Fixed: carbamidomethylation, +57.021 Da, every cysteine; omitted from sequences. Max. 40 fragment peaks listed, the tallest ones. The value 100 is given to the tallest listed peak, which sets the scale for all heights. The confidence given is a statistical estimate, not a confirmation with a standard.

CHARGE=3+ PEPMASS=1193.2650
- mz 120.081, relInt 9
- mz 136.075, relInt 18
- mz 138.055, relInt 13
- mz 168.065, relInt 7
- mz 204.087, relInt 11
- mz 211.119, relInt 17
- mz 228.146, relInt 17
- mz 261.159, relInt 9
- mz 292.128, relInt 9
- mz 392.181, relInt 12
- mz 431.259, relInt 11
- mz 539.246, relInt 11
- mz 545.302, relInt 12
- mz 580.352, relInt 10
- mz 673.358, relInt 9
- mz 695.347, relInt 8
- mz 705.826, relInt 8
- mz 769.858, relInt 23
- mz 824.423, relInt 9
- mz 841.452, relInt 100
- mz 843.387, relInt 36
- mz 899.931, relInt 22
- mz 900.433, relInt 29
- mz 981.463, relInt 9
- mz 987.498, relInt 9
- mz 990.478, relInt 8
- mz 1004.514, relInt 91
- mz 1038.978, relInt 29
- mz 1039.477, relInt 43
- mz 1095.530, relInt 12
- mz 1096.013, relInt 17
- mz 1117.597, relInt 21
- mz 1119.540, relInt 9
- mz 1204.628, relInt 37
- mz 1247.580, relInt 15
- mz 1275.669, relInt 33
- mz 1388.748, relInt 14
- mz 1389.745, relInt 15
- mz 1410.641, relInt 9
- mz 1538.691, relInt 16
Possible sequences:
* ARPGVVCSYEQYQFLYDIIASIYPAQNGQVK [99%]
Modifications: only the fixed ones
Chemical formula: C163H245N41O48S
Calculated mass: 3576.7711 Da
Precursor error: +0.6 ppm
Matched intensity: 90%
Bond coverage: 19 of 30
Source protein: Receptor-type tyrosine-protein phosphatase C (Ptprc, P06800)
Position in protein: 1195-1225
Observed mass: 3576.773 Da
Order taken from the database: A1-R2, P3-V6, C7-Y9, E10-Q11, P24-A25, G28-K31
Ion assignments:
431.26	y4
545.30	y5 +N
673.36	y6 +Q
841.45	y8 +PA
1004.51	y9 +Y
1117.60	y10 +I
1204.63	y11 +S
1275.67	y12 +A
1388.75	y13 +I
228.15	b2 +AR
580.35	b6
990.48	b9 +CSY
1247.58	b11 +EQ
1410.64	b12 +Y
705.83	b12^2
1538.69	b13 +Q
769.86	b13^2
843.39	b14^2 +F
899.93	b15^2 +L
981.46	b16^2 +Y
1038.98	b17^2 +D
824.42	y8-NH3
987.50	y9-NH3
211.12	b2-NH3
261.16	internal FL
292.13	internal QY
392.18	internal LYD
539.25	internal FLYD
120.08	imm. F
136.08	imm. Y
900.43	b15^2+i
1039.48	b17^2+i
1389.75	y13+i

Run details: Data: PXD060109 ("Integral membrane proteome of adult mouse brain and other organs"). The origin of the sample is Mus musculus. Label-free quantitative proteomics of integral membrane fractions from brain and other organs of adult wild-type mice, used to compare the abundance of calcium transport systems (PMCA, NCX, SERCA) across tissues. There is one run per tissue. Experimental condition: genotype: wild type; material: spleen; extract: integral membrane fraction (carbonate-extracted); time: adult. For digestion, trypsin was used.